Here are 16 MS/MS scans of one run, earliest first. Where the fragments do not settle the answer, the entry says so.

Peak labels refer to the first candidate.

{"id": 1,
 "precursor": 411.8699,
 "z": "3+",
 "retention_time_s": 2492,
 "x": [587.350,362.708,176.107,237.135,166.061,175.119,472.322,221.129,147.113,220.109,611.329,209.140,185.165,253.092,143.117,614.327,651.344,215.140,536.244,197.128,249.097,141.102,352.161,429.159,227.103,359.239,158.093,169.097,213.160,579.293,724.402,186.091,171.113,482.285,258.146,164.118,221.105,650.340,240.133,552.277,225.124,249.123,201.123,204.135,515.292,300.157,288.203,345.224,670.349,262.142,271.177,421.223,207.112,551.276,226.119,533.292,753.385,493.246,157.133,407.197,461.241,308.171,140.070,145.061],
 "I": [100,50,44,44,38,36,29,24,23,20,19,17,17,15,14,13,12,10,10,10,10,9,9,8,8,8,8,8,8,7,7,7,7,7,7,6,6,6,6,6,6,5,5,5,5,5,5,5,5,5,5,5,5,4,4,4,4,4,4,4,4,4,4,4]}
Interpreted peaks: y1 +K 147.113; y2 +D 262.142; y5 +ASL 533.292; y6 +H 670.349; y9++ +PAM(+15.99) 493.246; b2 +FT 249.123; y5-H2O++ 258.146; y7-CH4SO 753.385; y9-CH4SO++ 461.241; a2 221.129
Peptide call: FTPAM(+15.99)HASLDK
Certainty: 0.45
Could also be: other (0.55)

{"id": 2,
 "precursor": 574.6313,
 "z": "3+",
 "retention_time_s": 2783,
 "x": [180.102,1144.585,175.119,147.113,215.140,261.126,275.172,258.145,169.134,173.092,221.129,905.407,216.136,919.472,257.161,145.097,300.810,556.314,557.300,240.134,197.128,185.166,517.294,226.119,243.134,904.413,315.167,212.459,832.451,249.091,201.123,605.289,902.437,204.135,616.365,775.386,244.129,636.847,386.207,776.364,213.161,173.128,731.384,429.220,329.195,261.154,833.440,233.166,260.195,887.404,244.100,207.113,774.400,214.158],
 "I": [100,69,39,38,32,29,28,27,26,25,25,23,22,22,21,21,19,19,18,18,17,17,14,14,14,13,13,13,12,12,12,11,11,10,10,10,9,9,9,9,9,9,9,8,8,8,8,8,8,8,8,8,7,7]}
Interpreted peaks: y1 +K 147.113; y2 +Q 275.172; y4 +LE 517.294; y5 +V 616.365; y7 +SE 832.451; y8 +S 919.472; y10 +PQ 1144.585; y11++ +K 636.847; b2 +LM(+15.99) 261.126; y2-H2O 257.161; y2-NH3 258.145; y3-H2O 386.207; y8-NH3 902.437; b2-CH4SO 197.128
Peptide call: LM(+15.99)TSKPQSSEVLEQK at M+1
Certainty: 0.99
Could also be: none close
Modifications: oxidation on M2 | Elemental formula: C72H125N19O27S | Matched intensity: 33% | Taxon: Rattus norvegicus

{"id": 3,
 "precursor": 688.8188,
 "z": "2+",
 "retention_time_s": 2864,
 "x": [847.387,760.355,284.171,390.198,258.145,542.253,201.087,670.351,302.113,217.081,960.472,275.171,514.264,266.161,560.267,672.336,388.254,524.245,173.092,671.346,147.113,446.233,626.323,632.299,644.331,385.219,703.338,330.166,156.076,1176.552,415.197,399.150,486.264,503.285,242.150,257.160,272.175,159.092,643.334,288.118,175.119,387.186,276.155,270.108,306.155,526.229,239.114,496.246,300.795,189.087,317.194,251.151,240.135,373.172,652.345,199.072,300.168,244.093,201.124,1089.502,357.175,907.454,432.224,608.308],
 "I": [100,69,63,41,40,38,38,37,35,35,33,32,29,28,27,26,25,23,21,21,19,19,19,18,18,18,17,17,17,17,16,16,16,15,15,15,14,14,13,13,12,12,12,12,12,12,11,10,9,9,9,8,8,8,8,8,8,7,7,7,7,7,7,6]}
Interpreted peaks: y1 +R 175.119; y3 +AA 317.194; y4 +E 446.233; y6 +AD 632.299; y7 +A 703.338; y8 +G 760.355; y9 +S 847.387; y10 +L 960.472; y11 +E 1089.502; y12 +S 1176.552; b2 +AQ(+0.98) 201.087; b3 +S 288.118; y3-NH3 300.168; y9-H2O++ 415.197; b3-H2O 270.108; b4-H2O 399.150; a2 173.092; int. LSG-H2O 240.135; int. LSG 258.145; int. SEL 330.166; int. ELSG 387.186
Peptide call: AQ(+0.98)SELSGAADEAAR
Certainty: 0.98
Could also be: none close
Modifications: deamidation on Q2 | Elemental formula: C54H89N17O25 | Error: +1.1 ppm | Matched intensity: 38%

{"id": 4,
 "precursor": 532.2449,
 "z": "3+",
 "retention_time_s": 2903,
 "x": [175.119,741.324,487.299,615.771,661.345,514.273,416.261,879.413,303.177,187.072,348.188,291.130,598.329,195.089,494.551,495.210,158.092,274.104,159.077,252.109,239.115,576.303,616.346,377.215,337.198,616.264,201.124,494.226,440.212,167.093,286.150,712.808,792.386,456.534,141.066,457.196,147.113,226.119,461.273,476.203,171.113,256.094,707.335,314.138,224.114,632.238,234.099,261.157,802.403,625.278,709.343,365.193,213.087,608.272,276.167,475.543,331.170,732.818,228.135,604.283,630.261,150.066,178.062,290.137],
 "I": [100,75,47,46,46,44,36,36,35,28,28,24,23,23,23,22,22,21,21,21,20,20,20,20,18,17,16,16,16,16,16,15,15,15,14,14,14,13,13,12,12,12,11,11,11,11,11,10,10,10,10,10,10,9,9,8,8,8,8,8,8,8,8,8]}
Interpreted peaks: y1 +R 175.119; y2 +Q 303.177; y3 +L 416.261; y4 +A 487.299; y5 +E 616.346; y7 +GE 802.403; y11++ 615.771; y12+++ +H 456.534; y13++ +G 712.808; y13+++ 475.543; y14++ +G 741.324; y14+++ 494.551; b2 +IG 171.113; b3 +G 228.135; b4 +H 365.193; b7 +GGE(+21.98) 630.261; y1-NH3 158.092; y2-NH3 286.150; y5-H2O 598.329; a4 337.198; int. GGH 252.109
Peptide call: IGGHGGEYGEEALQR with a sodium ion in place of a proton (+21.982 Da) (unlocalised)
Certainty: 0.90
Could also be: none close

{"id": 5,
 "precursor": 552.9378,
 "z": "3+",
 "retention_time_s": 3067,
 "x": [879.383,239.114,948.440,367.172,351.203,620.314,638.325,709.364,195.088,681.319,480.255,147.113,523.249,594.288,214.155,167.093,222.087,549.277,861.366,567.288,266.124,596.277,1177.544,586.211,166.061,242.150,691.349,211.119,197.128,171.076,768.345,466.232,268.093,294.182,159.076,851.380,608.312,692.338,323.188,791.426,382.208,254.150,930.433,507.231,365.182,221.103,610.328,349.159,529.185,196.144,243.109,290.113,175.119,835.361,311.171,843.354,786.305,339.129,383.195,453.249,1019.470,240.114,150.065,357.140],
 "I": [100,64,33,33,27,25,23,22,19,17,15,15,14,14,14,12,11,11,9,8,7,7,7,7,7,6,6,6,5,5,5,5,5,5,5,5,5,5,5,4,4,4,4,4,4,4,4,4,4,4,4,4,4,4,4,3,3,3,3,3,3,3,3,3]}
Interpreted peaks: y1 +K 147.113; y2 +F 294.182; y3 +G 351.203; y4 +D 466.232; y5 +G 523.249; y6 +A 594.288; y7 +S 681.319; y8 +S 768.345; y9 +T(-18.01) 851.380; y10 +P 948.440; y11 +A 1019.470; y13 +SA 1177.544; b2 +TH 239.114; b3 +Q 367.172; b4 +I 480.255; b5 +S 567.288; b6 +A 638.325; b7 +A 709.364; y10-H2O 930.433; b2-H2O 221.103; b3-H2O 349.159; b5-H2O 549.277; b6-H2O 620.314; b7-H2O 691.349; b7-NH3 692.338; a2 211.119; a6 610.328; int. SA 159.076; int. T(-18.01)S 171.076; int. QI-CO 214.155; int. QI 242.150; int. HQ 266.124
Peptide call: THQISAAPT(-18.01)SSAGDGFK
Certainty: 0.85
Could also be: other (0.15)
Modifications: dehydration on T9 | Elemental formula: C71H109N21O25 | Error: +0.7 ppm | Matched intensity: 61%

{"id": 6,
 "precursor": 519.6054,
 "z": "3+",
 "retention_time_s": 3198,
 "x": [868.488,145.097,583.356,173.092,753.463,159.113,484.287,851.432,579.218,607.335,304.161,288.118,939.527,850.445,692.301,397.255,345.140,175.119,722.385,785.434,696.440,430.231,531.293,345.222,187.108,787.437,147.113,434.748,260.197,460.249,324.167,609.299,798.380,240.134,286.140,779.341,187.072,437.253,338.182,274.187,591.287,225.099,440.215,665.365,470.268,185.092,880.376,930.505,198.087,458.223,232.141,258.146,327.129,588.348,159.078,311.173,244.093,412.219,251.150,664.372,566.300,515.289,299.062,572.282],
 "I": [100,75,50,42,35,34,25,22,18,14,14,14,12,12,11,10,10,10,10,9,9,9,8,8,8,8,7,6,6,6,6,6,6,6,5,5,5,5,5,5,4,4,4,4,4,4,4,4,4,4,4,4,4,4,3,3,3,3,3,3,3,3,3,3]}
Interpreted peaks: y1 +R 175.119; y3 +GI 345.222; y4 +N(+0.98) 460.249; y5 +K 588.348; y8 +ENV 930.505; y9++ +V 515.289; y11++ +PS 607.335; b3-H2O 198.087; b8-H2O 609.299
Peptide call: GSAGAPSVENVKN(+0.98)GIR
Certainty: 0.90
Could also be: none close
Modifications: deamidation on N13 | Elemental formula: C64H109N21O24 | Error: -0.7 ppm | Matched intensity: 8% | Taxon: Rattus norvegicus

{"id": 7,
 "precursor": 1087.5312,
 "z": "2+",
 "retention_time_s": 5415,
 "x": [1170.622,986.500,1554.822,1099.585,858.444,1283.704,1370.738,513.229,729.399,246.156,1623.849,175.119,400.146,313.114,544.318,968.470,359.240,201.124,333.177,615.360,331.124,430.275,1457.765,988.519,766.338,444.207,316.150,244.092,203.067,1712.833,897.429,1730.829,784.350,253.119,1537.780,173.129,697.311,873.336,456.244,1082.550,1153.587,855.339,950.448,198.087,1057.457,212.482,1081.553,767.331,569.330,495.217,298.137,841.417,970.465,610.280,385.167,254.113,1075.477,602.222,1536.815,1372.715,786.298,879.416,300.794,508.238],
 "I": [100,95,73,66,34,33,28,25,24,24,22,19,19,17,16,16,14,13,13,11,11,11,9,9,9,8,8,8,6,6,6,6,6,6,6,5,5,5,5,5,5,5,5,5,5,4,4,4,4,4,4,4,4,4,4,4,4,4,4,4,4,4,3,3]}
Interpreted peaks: -
Peptide call: no reliable match

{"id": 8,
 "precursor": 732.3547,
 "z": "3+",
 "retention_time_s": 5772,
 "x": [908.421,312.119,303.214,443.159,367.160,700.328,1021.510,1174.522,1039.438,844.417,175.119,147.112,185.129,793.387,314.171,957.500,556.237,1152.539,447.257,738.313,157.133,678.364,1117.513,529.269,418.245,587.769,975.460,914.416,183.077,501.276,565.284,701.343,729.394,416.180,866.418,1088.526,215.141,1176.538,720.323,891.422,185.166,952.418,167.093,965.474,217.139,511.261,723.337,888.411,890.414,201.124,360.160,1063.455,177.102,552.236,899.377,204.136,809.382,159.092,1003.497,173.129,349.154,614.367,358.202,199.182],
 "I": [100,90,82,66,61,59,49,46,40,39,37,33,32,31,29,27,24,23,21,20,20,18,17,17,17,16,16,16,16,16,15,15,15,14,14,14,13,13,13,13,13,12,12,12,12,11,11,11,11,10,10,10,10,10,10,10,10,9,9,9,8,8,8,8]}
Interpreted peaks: y1 +K 147.112; y5 720.323; y6 +H(+57.02) 914.416; y8 +PY 1174.522; y8++ 587.769; b6 809.382; b8++ +VI 511.261; b7-NH3 891.422; imm(W) 159.092
Peptide call: KFFQEEVIPYH(+57.02)EEWEK
Certainty: 0.40
Could also be: other (0.60)

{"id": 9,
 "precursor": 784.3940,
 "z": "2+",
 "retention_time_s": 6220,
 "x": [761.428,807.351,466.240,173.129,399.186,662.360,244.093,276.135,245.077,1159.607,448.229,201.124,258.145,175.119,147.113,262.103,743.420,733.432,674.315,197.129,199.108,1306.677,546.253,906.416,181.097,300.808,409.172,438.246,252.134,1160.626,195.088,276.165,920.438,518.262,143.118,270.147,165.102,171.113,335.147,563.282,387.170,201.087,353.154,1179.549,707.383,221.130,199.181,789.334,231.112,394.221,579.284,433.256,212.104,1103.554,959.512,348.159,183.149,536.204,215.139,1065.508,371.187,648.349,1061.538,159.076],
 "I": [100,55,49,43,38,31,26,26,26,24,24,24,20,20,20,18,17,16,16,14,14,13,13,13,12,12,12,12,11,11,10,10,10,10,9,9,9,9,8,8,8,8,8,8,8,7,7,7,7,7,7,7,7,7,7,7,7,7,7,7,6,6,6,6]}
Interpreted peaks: y2 +QD 262.103; y3 +F 409.172; y7 807.351; y8 +V 906.416; b2 +HG 195.088; b4 +GT 353.154; b5 +I 466.240; b7 +PV 662.360; b8 +V 761.428; b12 1159.607; b13 +F 1306.677; y2-H2O 244.093; y2-NH3 245.077; y7-H2O 789.334; b4-H2O 335.147; b5-H2O 448.229; b8-H2O 743.420; a5 438.246; a8 733.432; int. GT 159.076; int. PT-CO 171.113; int. PT-H2O 181.097; int. PV 197.129; int. PT 199.108; int. AE 201.087; int. TI 215.139; int. FQ 276.135; int. PTAE 399.186; int. PTAEF 546.253; int. PTAEFQ 674.315
Peptide call: HGGTIPVVPTAEFQD
Certainty: 0.99
Could also be: none close
Modifications: none | Elemental formula: C70H106N18O23 | Error: +3.6 ppm | Matched intensity: 64% | Taxon: Rattus norvegicus

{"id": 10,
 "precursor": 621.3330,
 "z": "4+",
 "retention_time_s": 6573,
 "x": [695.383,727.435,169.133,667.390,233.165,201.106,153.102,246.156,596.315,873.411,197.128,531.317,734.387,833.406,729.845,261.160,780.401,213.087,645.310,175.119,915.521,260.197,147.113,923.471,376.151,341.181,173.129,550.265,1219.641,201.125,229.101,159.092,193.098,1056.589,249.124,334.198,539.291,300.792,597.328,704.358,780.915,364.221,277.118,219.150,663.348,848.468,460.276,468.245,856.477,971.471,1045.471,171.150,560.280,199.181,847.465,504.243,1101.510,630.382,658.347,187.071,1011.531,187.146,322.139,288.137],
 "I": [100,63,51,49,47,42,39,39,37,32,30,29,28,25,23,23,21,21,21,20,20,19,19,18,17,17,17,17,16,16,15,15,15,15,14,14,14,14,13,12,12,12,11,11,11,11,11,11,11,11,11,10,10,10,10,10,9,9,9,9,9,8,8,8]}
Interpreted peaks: y1 +K 147.113; y2 +L 260.197; y4 +AE 460.276; y5 +A 531.317; y6 +V 630.382; y7 +P 727.435; y7++ 364.221; y8 +E 856.477; y10 +SL 1056.589; b5 539.291; b6 +G 596.315; b7 +V 695.383; b9 +PM 923.471; b2-H2O 153.102; a7 667.390; int. PDK 341.181; int. PVAAE 468.245; int. PDKY 504.243; int. PDKYSL 704.358
Peptide call: LGRPDGVPMPDKYSLEPVAAELK
Certainty: 0.99
Could also be: none close
Modifications: none | Elemental formula: C111H180N28O34S | Error: +3.7 ppm | Matched intensity: 38% | Taxon: Rattus norvegicus

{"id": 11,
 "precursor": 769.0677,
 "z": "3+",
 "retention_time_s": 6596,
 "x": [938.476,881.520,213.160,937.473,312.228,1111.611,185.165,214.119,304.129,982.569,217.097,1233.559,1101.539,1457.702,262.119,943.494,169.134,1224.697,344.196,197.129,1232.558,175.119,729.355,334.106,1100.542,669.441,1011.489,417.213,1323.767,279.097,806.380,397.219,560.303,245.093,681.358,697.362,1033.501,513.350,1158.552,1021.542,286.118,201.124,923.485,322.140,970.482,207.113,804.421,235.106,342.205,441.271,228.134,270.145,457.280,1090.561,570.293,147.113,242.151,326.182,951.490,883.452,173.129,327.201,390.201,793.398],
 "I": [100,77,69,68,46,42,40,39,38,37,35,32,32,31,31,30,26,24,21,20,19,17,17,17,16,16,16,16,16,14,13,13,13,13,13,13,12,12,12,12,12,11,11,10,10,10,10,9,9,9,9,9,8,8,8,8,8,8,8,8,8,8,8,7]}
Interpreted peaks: y1 +K 147.113; y3 +NE 390.201; y5 +GI 560.303; y6 +H 697.362; y8 +SV 883.452; y9 +S 970.482; y13 1457.702; y13++ 729.355; y14++ +K 793.398; y16++ +FL 923.485; y18++ +PV 1021.542; y18+++ 681.358; b2 +FN 262.119; y10-NH3 1100.542; b2-NH3 245.093; y10-NH3 iso1 1101.539
Peptide call: FNPVFLKPQDFSSVHGINEK at M+2
Certainty: 0.90
Could also be: none close
Modifications: none | Elemental formula: C107H159N27O30 | Matched intensity: 18% | Taxon: Rattus norvegicus

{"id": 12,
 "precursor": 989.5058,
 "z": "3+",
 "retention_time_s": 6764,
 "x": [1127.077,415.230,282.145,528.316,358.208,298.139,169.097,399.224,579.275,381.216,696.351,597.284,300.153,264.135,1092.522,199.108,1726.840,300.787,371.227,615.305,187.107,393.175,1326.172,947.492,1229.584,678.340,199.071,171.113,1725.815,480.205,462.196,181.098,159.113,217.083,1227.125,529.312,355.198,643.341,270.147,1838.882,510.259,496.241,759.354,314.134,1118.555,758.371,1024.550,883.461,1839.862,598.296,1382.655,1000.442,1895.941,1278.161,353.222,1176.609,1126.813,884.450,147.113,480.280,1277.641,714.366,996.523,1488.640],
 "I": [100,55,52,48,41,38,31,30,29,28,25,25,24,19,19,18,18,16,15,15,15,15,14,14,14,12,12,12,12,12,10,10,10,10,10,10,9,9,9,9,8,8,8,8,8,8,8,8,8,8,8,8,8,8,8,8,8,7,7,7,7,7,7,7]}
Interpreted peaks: y1 +K 147.113; y4 +PGG 358.208; y5 +G 415.230; y6 +I 528.316; y7 +D 643.341; y11 1092.522; y12 +H 1229.584; y19++ 947.492; y22++ +PFD 1127.077; y23++ +V 1176.609; y24++ +T 1227.125; y25++ +T 1277.641; y26++ +P 1326.172; y26+++ 884.450; b2 +VS 187.107; b6 615.305; b7 +V 714.366; y22-NH3++ 1118.555; b2-H2O 169.097; b3-H2O 298.139; b5-H2O 496.241; b6-H2O 597.284; b7-H2O 696.351; a2 159.113; int. IG 171.113; int. PT-H2O 181.098; int. SE-H2O 199.071; int. PT 199.108; int. SE 217.083; int. PTT-H2O 282.145; int. PTT 300.153; int. SEP 314.134; int. PTTV 399.224
Peptide call: VSEPTTVPFDVRPGGVVHSFSQDIGPGGK
Certainty: 0.99
Could also be: none close
Modifications: none | Elemental formula: C132H204N36O42 | Error: +0.7 ppm | Matched intensity: 67% | Taxon: Rattus norvegicus

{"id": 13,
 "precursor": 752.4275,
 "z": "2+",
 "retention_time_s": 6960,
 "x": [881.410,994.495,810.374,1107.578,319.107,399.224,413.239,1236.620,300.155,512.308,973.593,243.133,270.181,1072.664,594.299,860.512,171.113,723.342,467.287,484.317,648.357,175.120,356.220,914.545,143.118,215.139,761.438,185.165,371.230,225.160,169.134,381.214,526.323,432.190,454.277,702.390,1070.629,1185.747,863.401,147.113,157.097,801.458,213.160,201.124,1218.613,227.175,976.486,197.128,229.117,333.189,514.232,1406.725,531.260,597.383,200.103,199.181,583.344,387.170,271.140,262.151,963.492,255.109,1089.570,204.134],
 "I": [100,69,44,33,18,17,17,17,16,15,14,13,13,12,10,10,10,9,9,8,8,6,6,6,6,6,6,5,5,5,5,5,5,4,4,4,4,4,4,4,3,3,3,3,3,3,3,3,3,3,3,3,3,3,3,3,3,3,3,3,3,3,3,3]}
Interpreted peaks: y1 +K 147.113; y2 +G 204.134; y4 +HL 454.277; y6 +GH 648.357; y7 +L 761.438; y8 +V 860.512; y9 +I 973.593; y10 +V 1072.664; y11 +I 1185.747; b3 +GNM(+15.99) 319.107; b4 +I 432.190; b5 +V 531.260; b3-CH4SO 255.109; b5-NH3 514.232
Peptide call: GNM(+15.99)IVIVLGHHLGK
Certainty: 0.90
Could also be: none close
Modifications: oxidation on M3 | Elemental formula: C67H114N20O17S | Error: +0.9 ppm | Matched intensity: 15%

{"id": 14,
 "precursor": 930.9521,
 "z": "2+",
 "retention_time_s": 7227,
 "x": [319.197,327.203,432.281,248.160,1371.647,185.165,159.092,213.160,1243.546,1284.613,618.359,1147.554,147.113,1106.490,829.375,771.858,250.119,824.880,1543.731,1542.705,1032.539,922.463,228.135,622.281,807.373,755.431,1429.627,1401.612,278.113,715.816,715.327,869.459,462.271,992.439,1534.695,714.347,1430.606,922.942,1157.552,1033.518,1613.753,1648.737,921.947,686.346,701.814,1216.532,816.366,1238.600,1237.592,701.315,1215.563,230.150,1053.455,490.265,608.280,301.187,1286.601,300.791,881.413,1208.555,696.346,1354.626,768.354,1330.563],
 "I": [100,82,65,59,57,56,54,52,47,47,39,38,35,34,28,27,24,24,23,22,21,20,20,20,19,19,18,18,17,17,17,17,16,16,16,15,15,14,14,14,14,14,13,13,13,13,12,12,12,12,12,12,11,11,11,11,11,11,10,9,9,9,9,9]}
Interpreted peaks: y1 +K 147.113; y2 +T 248.160; y3 +A 319.197; y4 +L 432.281; y5 +W 618.359; y6 +H 755.431; y7 +N 869.459; y8 +Y 1032.539; y9 +D 1147.554; y10 +H 1284.613; y11 +S 1371.647; y12 +Y 1534.695; y13 +N 1648.737; y13++ 824.880; y14++ +L 881.413; b2 +VL 213.160; b3 +N 327.203; b4 +Y 490.265; b6 +SH 714.347; b7 +D 829.375; b8 +Y 992.439; b9 +N 1106.490; b10 +H 1243.546; b10++ 622.281; b11 +W 1429.627; b11++ 715.327; b12 +L 1542.705; b12++ 771.858; b13 +A 1613.753; b13++ 807.373; y2-H2O 230.150; y3-H2O 301.187; y11-NH3 1354.626; y13-NH3++ 816.366; b6-H2O 696.346; a2 185.165; a4 462.271; precursor-H2O++ 921.947; int. LN 228.135; int. NY-CO 250.119; int. NY 278.113; imm(W) 159.092
Peptide call: VLNYSHDYNHWLATK
Certainty: 0.99
Could also be: none close
Modifications: none | Elemental formula: C86H121N23O24 | Error: -3.1 ppm | Matched intensity: 81% | Taxon: Rattus norvegicus

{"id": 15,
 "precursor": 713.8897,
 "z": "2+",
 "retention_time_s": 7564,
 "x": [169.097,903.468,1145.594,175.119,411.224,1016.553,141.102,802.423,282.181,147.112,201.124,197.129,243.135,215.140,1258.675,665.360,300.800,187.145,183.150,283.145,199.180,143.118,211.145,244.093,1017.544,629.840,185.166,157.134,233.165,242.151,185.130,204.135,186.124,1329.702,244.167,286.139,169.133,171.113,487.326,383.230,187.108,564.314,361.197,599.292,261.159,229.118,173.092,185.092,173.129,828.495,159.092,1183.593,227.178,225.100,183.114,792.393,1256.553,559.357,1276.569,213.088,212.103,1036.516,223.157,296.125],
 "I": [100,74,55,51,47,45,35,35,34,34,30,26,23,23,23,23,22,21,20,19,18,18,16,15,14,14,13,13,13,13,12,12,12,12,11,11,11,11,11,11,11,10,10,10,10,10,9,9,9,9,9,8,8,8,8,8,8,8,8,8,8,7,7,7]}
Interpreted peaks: y1 +R 175.119; y4 +FLE 564.314; y5 +T 665.360; y6 +H 802.423; y7 +T 903.468; y8 +I 1016.553; y9 +E 1145.594; y10 +I 1258.675; y10++ 629.840; y11 +A 1329.702; b2 +PA 169.097; b3 +I 282.181; b4 +E 411.224; a2 141.102; a4 383.230; int. AI-CO 157.134; int. AI 185.130; int. IT-CO 187.145; int. IT-H2O 197.129; int. IT 215.140; int. FL-CO 233.165; int. IE 243.135; int. FL 261.159
Peptide call: PAIEITHTFLER
Certainty: 0.99
Could also be: none close
Modifications: none | Elemental formula: C65H103N17O19 | Error: +2.3 ppm | Matched intensity: 59% | Taxon: Rattus norvegicus

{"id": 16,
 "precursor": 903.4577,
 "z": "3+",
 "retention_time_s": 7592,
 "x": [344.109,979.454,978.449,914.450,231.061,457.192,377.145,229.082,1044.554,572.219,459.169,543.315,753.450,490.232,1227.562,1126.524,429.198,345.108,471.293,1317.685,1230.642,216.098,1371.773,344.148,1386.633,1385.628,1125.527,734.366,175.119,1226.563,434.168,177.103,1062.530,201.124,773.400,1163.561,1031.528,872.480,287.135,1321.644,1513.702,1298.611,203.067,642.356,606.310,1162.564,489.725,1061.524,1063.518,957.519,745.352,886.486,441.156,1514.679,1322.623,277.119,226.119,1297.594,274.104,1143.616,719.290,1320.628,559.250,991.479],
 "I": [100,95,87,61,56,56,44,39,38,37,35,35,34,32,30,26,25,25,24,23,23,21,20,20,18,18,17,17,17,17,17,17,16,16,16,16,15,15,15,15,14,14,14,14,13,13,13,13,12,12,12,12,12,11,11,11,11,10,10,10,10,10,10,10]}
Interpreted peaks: y5 543.315; y7 +PI 753.450; y13 1371.773; y16++ +PQF 872.480; y19++ +C(+57.02)SA 1031.528; b2 +NT 216.098; b3 +A 287.135; b4 +M(+15.99) 434.168; y2-NH3 201.124
Peptide call: NTAM(+15.99)LVC(+57.02)SAPQFPHGVIDPIPEVAK at M+1
Certainty: 0.80
Could also be: other (0.20)

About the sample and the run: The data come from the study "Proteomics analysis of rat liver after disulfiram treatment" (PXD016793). The biological source of the sample is Rattus norvegicus. The study asks how long-term dietary disulfiram changes the liver proteome in relation to its anti-obesity effects. Male Sprague-Dawley rats were fed standard diet alone or supplemented with a low or high dose of disulfiram for 12 weeks (8 per group). Livers were analysed by label-free proteomics. Sample details: strain: Sprague-Dawley; material: liver; treatment: disulfiram; dose: 100 mg/kg body weight; medium: standard diet; time: 12 weeks. Digestion protease: trypsin. Measured on Q Exactive (HCD).